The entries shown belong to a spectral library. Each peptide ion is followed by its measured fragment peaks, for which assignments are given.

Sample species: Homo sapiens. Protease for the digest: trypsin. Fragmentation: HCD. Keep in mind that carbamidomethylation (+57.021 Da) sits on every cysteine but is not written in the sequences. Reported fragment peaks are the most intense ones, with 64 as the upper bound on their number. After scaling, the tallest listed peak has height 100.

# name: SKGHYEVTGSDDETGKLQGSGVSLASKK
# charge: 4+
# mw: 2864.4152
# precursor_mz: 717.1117
| mz | Abundance | ion |
| --- | --- | --- |
| 102.056 | 10 | immonium E |
| 110.072 | 11 | immonium H |
| 126.055 | 4 |  |
| 129.102 | 100 | y1-H2O+ |
| 130.087 | 7 | y1-NH3+ |
| 136.076 | 15 | immonium Y |
| 147.113 | 8 | y1+ |
| 159.076 | 5 | int. TG |
| 171.113 | 5 |  |
| 173.128 | 5 | int. VT-CO |
| 186.124 | 8 | int. KG |
| 195.089 | 7 | int. GH |
| 195.113 | 4 |  |
| 198.124 | 4 | b2-H2O+ |
| 199.107 | 6 | b2-NH3+ |
| 201.123 | 4 | int. VT |
| 203.066 | 4 | int. SD |
| 216.134 | 19 | b2+ |
| 226.119 | 5 |  |
| 245.076 | 6 | int. DE |
| 258.145 | 5 | int. VTG |
| 275.207 | 4 | y2+ |
| 276.155 | 4 |  |
| 287.172 | 5 | int. TGK |
| 293.112 | 5 | int. YE |
| 313.189 | 3 |  |
| 351.663 | 6 | b6++ |
| 361.134 | 3 | int. TGSD |
| 362.239 | 9 | y3+ |
| 387.200 | 9 |  |
| 400.254 | 3 | int. TGKL |
| 401.197 | 5 | b7++ |
| 410.214 | 5 | b4+ |
| 433.277 | 10 | y4+ |
| 451.720 | 4 | b8++ |
| 487.194 | 7 | int. GHYE |
| 487.296 | 4 |  |
| 500.763 | 12 |  |
| 546.363 | 6 | y5+ |
| 573.279 | 5 | b5+ |
| 586.261 | 5 |  |
| 615.511 | 4 |  |
| 625.258 | 5 |  |
| 633.392 | 17 | y6+ |
| 655.292 | 3 |  |
| 680.397 | 5 | y14++ |
| 702.321 | 10 | b6+ |
| 730.924 | 7 | y15++ |
| 773.392 | 3 | a7+ |
| 788.333 | 5 |  |
| 789.482 | 6 | y8+ |
| 801.387 | 11 | b7+ |
| 837.380 | 4 | b16-H2O++ |
| 852.964 | 5 | y17++ |
| 883.383 | 12 |  |
| 902.432 | 5 | b8+ |
| 933.550 | 14 |  |
| 934.524 | 4 |  |
| 959.452 | 3 | b9+ |
| 982.500 | 8 | y20++ |
| 1044.579 | 6 | y11-NH3+ |
| 1061.599 | 6 | y11+ |
| 1062.584 | 4 |  |
| 1174.675 | 9 | y12+ |
//
Assignment confidence: 99%

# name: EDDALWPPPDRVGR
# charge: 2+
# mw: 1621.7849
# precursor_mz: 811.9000
| mz | Abundance | ion |
| --- | --- | --- |
| 110.071 | 21 |  |
| 120.081 | 15 |  |
| 129.102 | 17 |  |
| 136.075 | 12 |  |
| 137.116 | 13 |  |
| 147.112 | 9 |  |
| 155.126 | 10 |  |
| 159.091 | 23 | immonium W |
| 175.118 | 21 | y1+ |
| 185.127 | 9 | int. AL |
| 185.164 | 8 |  |
| 212.148 | 5 |  |
| 213.159 | 5 |  |
| 300.153 | 7 | int. DAL |
| 302.097 | 10 | int. DDA |
| 331.208 | 9 | y3+ |
| 342.092 | 14 | b3-H2O+ |
| 360.102 | 15 | b3+ |
| 385.133 | 9 |  |
| 398.723 | 19 | y7++ |
| 403.145 | 6 | a4+ |
| 407.190 | 17 | int. PPPD |
| 413.129 | 22 | b4-H2O+ |
| 415.180 | 8 | int. DDAL |
| 431.138 | 39 | b4+ |
| 438.737 | 19 | y8-NH3++ |
| 447.249 | 100 | y8++ |
| 487.308 | 35 | y4+ |
| 499.200 | 6 |  |
| 516.228 | 16 | a5+ |
| 526.214 | 8 | b5-H2O+ |
| 540.289 | 28 | y9++ |
| 544.223 | 31 | b5+ |
| 572.197 | 9 |  |
| 596.831 | 7 | y10++ |
| 616.313 | 11 |  |
| 632.349 | 88 | y11++ |
| 640.340 | 6 |  |
| 645.360 | 6 |  |
| 685.283 | 5 |  |
| 689.862 | 58 | y12++ |
| 699.386 | 6 | y6+ |
| 702.309 | 6 | a6+ |
| 712.289 | 7 | b6-H2O+ |
| 719.381 | 8 |  |
| 730.300 | 13 | b6+ |
| 737.391 | 34 |  |
| 742.893 | 5 |  |
| 747.374 | 13 | y13++ |
| 778.428 | 7 | y7-H2O+ |
| 779.415 | 16 | y7-NH3+ |
| 779.901 | 69 |  |
| 796.439 | 24 | y7+ |
| 802.891 | 54 | prec-H2O++ |
| 833.458 | 17 |  |
| 851.470 | 9 |  |
| 875.482 | 35 | y8-H2O+ |
| 876.467 | 69 | y8-NH3+ |
| 893.491 | 99 | y8+ |
| 923.471 | 7 |  |
| 1061.558 | 6 | y9-H2O+ |
| 1062.548 | 12 | y9-NH3+ |
| 1079.572 | 10 | y9+ |
| 1448.673 | 6 | b13+ |
//
Assignment confidence: 99%

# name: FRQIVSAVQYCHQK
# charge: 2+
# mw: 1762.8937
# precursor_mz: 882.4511
| mz | Abundance | ion |
| --- | --- | --- |
| 101.071 | 10 | immonium Q |
| 110.071 | 100 | immonium H |
| 129.102 | 10 | y1-H2O+ |
| 133.043 | 13 | immonium C(cam) |
| 136.075 | 20 | immonium Y |
| 155.092 | 12 |  |
| 239.149 | 10 |  |
| 240.133 | 10 |  |
| 249.097 | 9 |  |
| 257.160 | 38 | y2-H2O+ |
| 258.144 | 50 | y2-NH3+ |
| 266.124 | 40 | int. HQ |
| 270.101 | 8 | int. CH-CO |
| 275.170 | 35 | y2+ |
| 287.149 | 35 | b2-NH3+ |
| 298.096 | 20 | int. CH |
| 304.176 | 26 | b2+ |
| 377.192 | 11 |  |
| 412.229 | 70 | y3+ |
| 415.208 | 21 | b3-NH3+ |
| 426.154 | 13 | int. CHQ |
| 451.266 | 9 | b8++ |
| 461.158 | 8 | int. YCH |
| 517.323 | 10 | a4+ |
| 545.318 | 15 | b4+ |
| 572.259 | 44 | y4+ |
| 589.216 | 10 | int. QYCH |
| 616.391 | 13 | a5+ |
| 644.386 | 37 | b5+ |
| 699.865 | 20 |  |
| 731.362 | 24 |  |
| 731.873 | 18 |  |
| 735.323 | 31 | y5+ |
| 745.370 | 33 | b12++ |
| 753.883 | 76 |  |
| 774.458 | 10 | a7+ |
| 795.401 | 18 |  |
| 802.454 | 37 | b7+ |
| 809.399 | 88 | b13++ |
| 818.406 | 39 |  |
| 827.942 | 8 |  |
| 836.948 | 10 |  |
| 837.448 | 11 |  |
| 846.353 | 17 | y6-NH3+ |
| 863.380 | 19 | y6+ |
| 864.932 | 9 |  |
| 865.432 | 12 |  |
| 873.444 | 22 | prec-H2O++ |
| 873.529 | 21 | a8+ |
| 873.939 | 82 | prec-NH3++ |
| 901.522 | 60 | b8+ |
| 962.445 | 13 | y7+ |
| 1001.586 | 17 | a9+ |
| 1029.580 | 68 | b9+ |
| 1033.481 | 10 | y8+ |
| 1120.517 | 29 | y9+ |
| 1164.647 | 42 | a10+ |
| 1192.643 | 53 | b10+ |
| 1219.584 | 16 | y10+ |
| 1261.664 | 34 |  |
| 1324.677 | 39 | a11+ |
| 1352.673 | 73 | b11+ |
| 1461.735 | 26 | a12+ |
| 1489.731 | 35 | b12+ |
//
Assignment confidence: 99%